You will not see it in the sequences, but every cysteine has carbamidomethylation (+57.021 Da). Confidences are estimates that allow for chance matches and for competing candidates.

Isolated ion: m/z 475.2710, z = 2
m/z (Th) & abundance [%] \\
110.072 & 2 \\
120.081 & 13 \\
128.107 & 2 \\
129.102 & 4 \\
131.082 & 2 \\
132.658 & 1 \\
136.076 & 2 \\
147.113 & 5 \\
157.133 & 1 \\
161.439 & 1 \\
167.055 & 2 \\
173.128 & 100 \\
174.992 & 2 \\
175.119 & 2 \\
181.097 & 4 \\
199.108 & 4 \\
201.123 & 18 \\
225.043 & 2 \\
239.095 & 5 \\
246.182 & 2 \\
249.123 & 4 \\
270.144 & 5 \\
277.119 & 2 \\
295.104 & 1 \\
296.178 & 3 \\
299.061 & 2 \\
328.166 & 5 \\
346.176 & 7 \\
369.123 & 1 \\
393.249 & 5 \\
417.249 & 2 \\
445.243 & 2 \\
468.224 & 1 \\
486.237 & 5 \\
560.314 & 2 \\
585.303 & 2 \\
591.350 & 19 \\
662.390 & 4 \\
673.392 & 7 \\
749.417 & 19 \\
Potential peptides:
1) SLSAPTFVK - high
Theoretical neutral mass: 948.5280 Da
Precursor mass error: -0.6 ppm
Measured neutral mass: 948.527 Da
Peak annotations: F immonium (120.081) | y1-H2O (129.102) | y1 (147.113) | a2 (173.128) | PT-H2O internal (181.097) | PT internal (199.108) | b2 (201.123) | y2 (246.182) | TF internal (249.123) | b3-H2O (270.144) | y5²⁺ (296.178) | PTF-H2O internal (328.166) | PTF internal (346.176) | y3 (393.249) | PTFV internal (445.243) | y5 (591.350) | y6 (662.390) | y7 (749.417)

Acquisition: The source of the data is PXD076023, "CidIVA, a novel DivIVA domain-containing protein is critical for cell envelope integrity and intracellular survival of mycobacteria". Enzyme: trypsin. The instrument was orbitrap, and the fragmentation method was HCD.